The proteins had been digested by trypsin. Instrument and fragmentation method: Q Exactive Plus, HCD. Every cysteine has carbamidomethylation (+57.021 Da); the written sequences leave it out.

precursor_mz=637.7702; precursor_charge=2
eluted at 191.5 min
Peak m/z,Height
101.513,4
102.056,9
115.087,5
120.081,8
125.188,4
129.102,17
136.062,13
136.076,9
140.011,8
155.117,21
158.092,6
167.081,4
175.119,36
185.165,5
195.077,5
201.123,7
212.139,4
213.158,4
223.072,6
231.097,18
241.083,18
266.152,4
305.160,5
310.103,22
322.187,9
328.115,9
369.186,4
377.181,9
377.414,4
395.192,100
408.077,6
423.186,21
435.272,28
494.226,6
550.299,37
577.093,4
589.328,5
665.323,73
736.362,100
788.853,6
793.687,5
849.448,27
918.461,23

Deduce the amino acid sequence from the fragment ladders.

Precursor m/z 637.7702 at 2+ works out to 1273.526 Da neutral mass.

y series, read from the C-terminus, starting from water plus a proton (19.018):
y1 175.119: +156.101 = R
y2 322.187: +147.068 = F
y3 435.272: +113.085 = L/I
y4 550.299: +115.027 = D
y5 665.323: +115.024 = D
y6 736.362: +71.039 = A
y7 849.448: +113.086 = L/I
From the final y ion to the full peptide (MH+): 425.09 = a gap of unknown composition

What the steps support is {425.09}LADDLFR; they leave the rest open. Leu and Ile weigh the same, so both are written L.

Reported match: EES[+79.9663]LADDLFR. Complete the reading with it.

Gap 425.09 -> EES[+79.9663] (425.084)
Its calculated mass is 1273.523 Da, and the precursor gives 1273.526.

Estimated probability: 99%
Explained peaks:
736.36  y6
665.32  y5
550.30  y4
175.12  y1
435.27  y3
849.45  y7
918.46  y8-H3PO4
231.10  a2
241.08  b2-H2O
322.19  y2
328.12  b3-H3PO4
102.06  a1
120.08  F immonium
158.09  y1-NH3
408.08  b3-H2O
305.16  y2-NH3